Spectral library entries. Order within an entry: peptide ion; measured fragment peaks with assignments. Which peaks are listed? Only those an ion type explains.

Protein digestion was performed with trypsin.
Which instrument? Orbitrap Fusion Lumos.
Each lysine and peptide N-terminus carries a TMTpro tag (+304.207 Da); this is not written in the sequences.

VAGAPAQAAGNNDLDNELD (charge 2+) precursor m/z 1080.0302
(230.077 5) [internal ND]
(244.093 5) [internal NE]
(297.155 8) [internal PAQ]
(305.215 4) [cleaved tag]
(343.161 4) [internal NDL]
(357.177 4) [internal NEL]
(359.119 10) [internal DNE]
(368.193 5) [internal APAQ]
(376.288 8) [a1+]
(401.142 4) [internal GNND]
(404.283 32) [b1+]
(439.231 3) [internal PAQAA]
(458.186 2) [internal NDLD]
(472.203 5) [y4-H2O+]
(475.320 22) [b2+]
(496.251 2) [internal PAQAAG]
(532.341 24) [b3+]
(575.384 16) [a4+]
(587.230 3) [y5-H2O+]
(603.379 100) [b4+]
(700.431 4) [b5+]
(743.474 4) [a6+]
(771.469 21) [b6+]
(871.532 6) [a7+]
(899.527 35) [b7+]
(942.570 3) [a8+]
(970.565 40) [b8+]
(1024.580 2) [b9-NH3+]
(1041.599 30) [b9+]
(1098.624 6) [b10+]
(1212.663 5) [b11+]
(1326.714 3) [b12+]
(1424.697 2) [b13-NH3+]
(1441.728 7) [b13+]
Estimated probability: 99%

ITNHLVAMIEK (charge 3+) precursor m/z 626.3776
(110.071 41) [imm H]
(251.149 1) [internal HL]
(284.196 1) [internal LVA]
(305.214 4) [cleaved tag]
(377.214 3) [b4-NH3++]
(385.727 100) [b4++]
(418.297 5) [b1+]
(442.269 41) [b5++]
(451.319 22) [y1+]
(491.803 21) [b6++]
(519.348 5) [b2+]
(527.322 20) [b7++]
(562.352 3) [y2-H2O+]
(580.362 26) [y2+]
(605.394 3) [a3+]
(615.378 6) [b3-H2O+]
(633.389 78) [b3+]
(693.447 18) [y3+]
(742.453 5) [a4+]
(753.421 3) [b4-NH3+]
(770.448 16) [b4+]
(824.487 10) [y4+]
(883.530 2) [b5+]
(895.523 18) [y5+]
(994.588 10) [y6+]
Estimated probability: 99%